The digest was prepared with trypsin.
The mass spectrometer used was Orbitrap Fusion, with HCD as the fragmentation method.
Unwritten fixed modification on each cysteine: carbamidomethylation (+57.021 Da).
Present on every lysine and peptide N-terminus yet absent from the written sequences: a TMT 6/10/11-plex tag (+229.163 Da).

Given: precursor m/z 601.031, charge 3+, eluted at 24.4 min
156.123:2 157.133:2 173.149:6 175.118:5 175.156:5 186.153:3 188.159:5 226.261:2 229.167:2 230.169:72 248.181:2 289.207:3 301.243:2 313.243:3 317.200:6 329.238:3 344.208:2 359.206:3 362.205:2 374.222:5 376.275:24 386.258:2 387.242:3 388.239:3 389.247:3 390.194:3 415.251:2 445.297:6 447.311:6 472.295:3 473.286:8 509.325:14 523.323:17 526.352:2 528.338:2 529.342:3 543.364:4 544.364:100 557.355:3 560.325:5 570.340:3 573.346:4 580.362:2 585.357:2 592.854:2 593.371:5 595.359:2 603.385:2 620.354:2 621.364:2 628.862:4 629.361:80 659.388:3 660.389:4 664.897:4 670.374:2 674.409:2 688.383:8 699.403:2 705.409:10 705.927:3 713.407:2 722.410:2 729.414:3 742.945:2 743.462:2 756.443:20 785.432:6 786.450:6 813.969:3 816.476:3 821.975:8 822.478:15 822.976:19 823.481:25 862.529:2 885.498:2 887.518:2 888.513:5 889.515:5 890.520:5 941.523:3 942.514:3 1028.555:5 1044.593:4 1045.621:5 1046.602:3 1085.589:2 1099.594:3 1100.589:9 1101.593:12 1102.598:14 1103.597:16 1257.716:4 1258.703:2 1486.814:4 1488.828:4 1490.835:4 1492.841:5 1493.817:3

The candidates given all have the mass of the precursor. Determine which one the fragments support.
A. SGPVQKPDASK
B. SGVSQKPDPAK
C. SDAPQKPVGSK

B - SGVSQKPDPAK. Matched b and y ions stand at 7 for A, 17 for B and 4 for C.

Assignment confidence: 0.99
Fragment annotation:
y1+ +K 376.275
y2+ +A 447.311
y3+ +P 544.364
y4+ +D 659.388
y5+ +P 756.443
y6++ +K 557.355
y8++ +SQ 664.897
y10++ +GV 742.945
b1+ +S 317.200
b2+ +G 374.222
b3+ +V 473.286
b4+ +S 560.325
b5+ +Q 688.383
b6++ +K 523.323
b8+ +PD 1257.716
b8++ 629.361
b10++ +PA 713.407
y3-H2O+ 526.352
y9-NH3++ 705.927
b5-H2O+ 670.374
b8-H2O++ 620.354
a1+ 289.207
a3+ 445.297
a5+ 660.389
prec-NH3+++ 595.359
internal KPD 570.340
tag ion 230.169